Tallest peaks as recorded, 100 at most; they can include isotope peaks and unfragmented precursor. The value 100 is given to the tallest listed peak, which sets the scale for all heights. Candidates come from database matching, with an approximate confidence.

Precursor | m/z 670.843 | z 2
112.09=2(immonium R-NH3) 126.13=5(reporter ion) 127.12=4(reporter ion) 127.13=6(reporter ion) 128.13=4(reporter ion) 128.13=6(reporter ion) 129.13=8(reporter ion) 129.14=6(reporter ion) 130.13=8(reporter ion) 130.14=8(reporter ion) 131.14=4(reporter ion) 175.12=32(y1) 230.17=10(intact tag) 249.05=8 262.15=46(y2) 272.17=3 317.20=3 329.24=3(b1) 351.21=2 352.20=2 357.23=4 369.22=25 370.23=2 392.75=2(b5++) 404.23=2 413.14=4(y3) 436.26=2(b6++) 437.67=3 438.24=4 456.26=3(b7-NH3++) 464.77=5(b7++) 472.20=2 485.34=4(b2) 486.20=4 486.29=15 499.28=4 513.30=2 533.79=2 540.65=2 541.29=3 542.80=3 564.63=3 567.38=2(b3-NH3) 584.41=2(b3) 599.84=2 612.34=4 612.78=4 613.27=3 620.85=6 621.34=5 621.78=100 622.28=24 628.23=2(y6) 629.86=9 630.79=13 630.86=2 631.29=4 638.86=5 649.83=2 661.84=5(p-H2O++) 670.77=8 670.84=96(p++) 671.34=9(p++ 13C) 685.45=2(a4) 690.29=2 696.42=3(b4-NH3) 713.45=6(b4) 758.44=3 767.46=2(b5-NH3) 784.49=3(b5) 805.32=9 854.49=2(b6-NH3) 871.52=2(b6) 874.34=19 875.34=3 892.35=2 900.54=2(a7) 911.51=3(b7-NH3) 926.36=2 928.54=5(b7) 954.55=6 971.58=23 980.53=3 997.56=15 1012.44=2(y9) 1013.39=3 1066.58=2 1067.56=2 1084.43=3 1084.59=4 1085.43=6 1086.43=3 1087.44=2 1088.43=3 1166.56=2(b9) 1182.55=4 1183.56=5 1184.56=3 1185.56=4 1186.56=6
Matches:
* [TMT6plex]-VRVEASGC[Trioxidation]SR - 90%
Molecular formula: C49[13C]4H94N17[15N]O20S
Calculated mass: 1339.6717 Da
Explained intensity: 43%
Bond coverage: 9 of 9
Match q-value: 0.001
Order taken from the database: none

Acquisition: The biological material was derived from Mus musculus. The study asks how the natural compound Corylin delays aging in mice, using proteome, phosphoproteome and lysine acetylome profiling of quadriceps, kidney and liver from male and female mice. Young, aged, and aged Corylin-treated mice are compared, with samples multiplexed by TMT 10-plex labeling alongside a pooled reference channel. These runs are the phosphoproteome part. Experimental condition: strain: C57BL/6J; material: quadriceps muscle; extract: TiO2 phosphopeptide enrichment (acetyl-lysine flow-through); sex: female; mixed groups: young, aged, aged + Corylin, pooled reference. Protein digestion was performed with trypsin. The instrument used was Orbitrap Fusion Lumos.